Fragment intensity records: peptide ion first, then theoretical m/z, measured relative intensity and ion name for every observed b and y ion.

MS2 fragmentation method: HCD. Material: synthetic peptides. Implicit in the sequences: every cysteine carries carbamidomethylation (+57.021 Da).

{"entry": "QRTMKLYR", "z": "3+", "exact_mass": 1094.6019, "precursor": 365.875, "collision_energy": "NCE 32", "mass_to_charge": [175.119,226.137,285.167,338.182,386.215,451.266,461.252,517.255,579.361,645.350], "RelativeIntensity": [0.410,0.050,0.120,0.820,0.240,1.000,0.090,0.210,0.290,0.150], "ann": ["y(1)","y(3)++","b(2)","y(2)","b(3)","y(3)","b(7)++","b(4)","y(4)","b(5)"]}

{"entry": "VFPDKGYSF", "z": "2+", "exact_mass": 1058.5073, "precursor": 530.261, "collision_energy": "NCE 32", "mass_to_charge": [166.086,247.144,253.118,407.193,480.727,601.298,716.325,813.378,960.446], "RelativeIntensity": [0.140,0.180,0.070,0.620,0.050,0.130,0.150,1.000,0.040], "ann": ["y(1)","b(2)","y(2)","y(7)++","y(8)++","y(5)","y(6)","y(7)","y(8)"]}

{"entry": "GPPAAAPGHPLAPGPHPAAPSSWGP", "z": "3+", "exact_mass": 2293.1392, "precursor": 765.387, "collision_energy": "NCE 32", "mass_to_charge": [116.071,155.081,173.092,252.134,323.171,359.171,394.208,465.246,630.288,713.373,756.379,797.418,832.936,869.415,915.458,924.979,950.976,968.495,986.495,1022.013,1037.553,1061.535,1070.540,1090.045,1257.601,1425.739,1538.775], "RelativeIntensity": [0.720,0.290,1.000,0.090,0.090,0.060,0.130,0.270,0.060,0.050,0.180,0.050,0.160,0.050,0.110,0.040,0.070,0.130,0.030,0.030,0.060,0.120,0.160,0.140,0.060,0.080,0.070], "ann": ["y(1)","b(2)","y(2)","b(3)","b(4)","y(3)","b(5)","b(6)","y(6)","b(16)++","b(9)","b(18)++","b(19)++","y(9)","y(19)++","b(21)++","y(20)++","b(22)++","y(21)++","y(22)++","b(12)","b(23)++","y(23)++","b(24)++","y(13)","b(16)","y(16)"]}

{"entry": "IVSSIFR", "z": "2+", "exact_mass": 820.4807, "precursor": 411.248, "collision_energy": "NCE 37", "mass_to_charge": [175.119,213.160,322.187,435.271,522.303,609.336,708.404], "RelativeIntensity": [0.500,0.110,0.090,0.050,0.130,1.000,0.260], "ann": ["y(1)","b(2)","y(2)","y(3)","y(4)","y(5)","y(6)"]}

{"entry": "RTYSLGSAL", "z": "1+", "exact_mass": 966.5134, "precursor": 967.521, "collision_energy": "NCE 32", "mass_to_charge": [258.156,421.219,460.277,508.251,621.336,678.357,765.389,836.426], "RelativeIntensity": [0.310,0.250,0.140,0.410,0.270,0.280,0.350,1.000], "ann": ["b(2)","b(3)","y(5)","b(4)","b(5)","b(6)","b(7)","b(8)"]}

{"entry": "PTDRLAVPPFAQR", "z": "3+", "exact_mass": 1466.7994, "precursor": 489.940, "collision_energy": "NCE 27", "mass_to_charge": [175.119,292.164,309.672,327.682,358.198,374.215,377.216,425.743,474.269,521.283,583.320,618.336,635.357,654.357,685.881,715.389,753.425], "RelativeIntensity": [0.020,0.020,0.140,0.170,1.000,0.030,0.140,0.140,0.010,0.080,0.010,0.500,0.030,0.220,0.080,0.310,0.650], "ann": ["y(1)","b(5)++","y(5)++","b(6)++","y(6)++","y(3)","b(7)++","b(8)++","b(9)++","y(4)","b(5)","y(5)","y(11)++","b(6)","y(12)++","y(6)","b(7)"]}

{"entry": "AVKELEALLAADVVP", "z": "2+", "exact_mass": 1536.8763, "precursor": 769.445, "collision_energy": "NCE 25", "mass_to_charge": [116.071,171.113,215.139,299.208,427.753,428.250,484.295,500.271,519.813,541.334,555.332,571.309,612.845,662.380,670.377,684.393,711.914,741.414,797.477,854.498,868.514,967.582,1038.619,1109.656,1110.641,1224.683,1323.752,1422.820], "RelativeIntensity": [0.510,0.020,0.300,0.010,0.030,0.040,0.150,0.040,0.240,0.080,0.200,0.050,1.000,0.560,0.100,0.070,0.130,0.090,0.030,0.210,0.020,0.200,0.130,0.090,0.030,0.330,0.290,0.210], "ann": ["y(1)","b(2)","y(2)","b(3)","b(8)++","b(4)","b(9)++","y(5)","b(10)++","b(5)","b(11)++","y(6)","b(12)++","b(13)++","b(6)","y(7)","b(14)++","b(7)","y(8)","b(8)","y(9)","b(9)","b(10)","b(11)","y(11)","b(12)","b(13)","b(14)"]}

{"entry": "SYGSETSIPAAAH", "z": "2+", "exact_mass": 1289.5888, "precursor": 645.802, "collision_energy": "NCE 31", "mass_to_charge": [156.077,227.114,251.103,298.151,308.124,369.188,395.156,466.241,524.199,579.325,625.246,666.357,767.405,896.447,983.479,1040.501], "RelativeIntensity": [0.220,0.100,0.240,0.080,0.150,0.030,0.040,1.000,0.020,0.110,0.020,0.180,0.240,0.090,0.060,0.270], "ann": ["y(1)","y(2)","b(2)","y(3)","b(3)","y(4)","b(4)","y(5)","b(5)","y(6)","b(6)","y(7)","y(8)","y(9)","y(10)","y(11)"]}

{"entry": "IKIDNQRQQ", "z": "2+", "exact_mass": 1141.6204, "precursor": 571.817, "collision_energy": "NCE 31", "mass_to_charge": [147.076,242.186,355.270,431.236,470.297,498.783,515.275,559.295,673.338,788.365,901.449], "RelativeIntensity": [0.040,0.320,0.140,0.040,0.060,0.070,0.780,0.040,0.210,0.500,1.000], "ann": ["y(1)","b(2)","b(3)","y(3)","b(4)","b(8)++","y(8)++","y(4)","y(5)","y(6)","y(7)"]}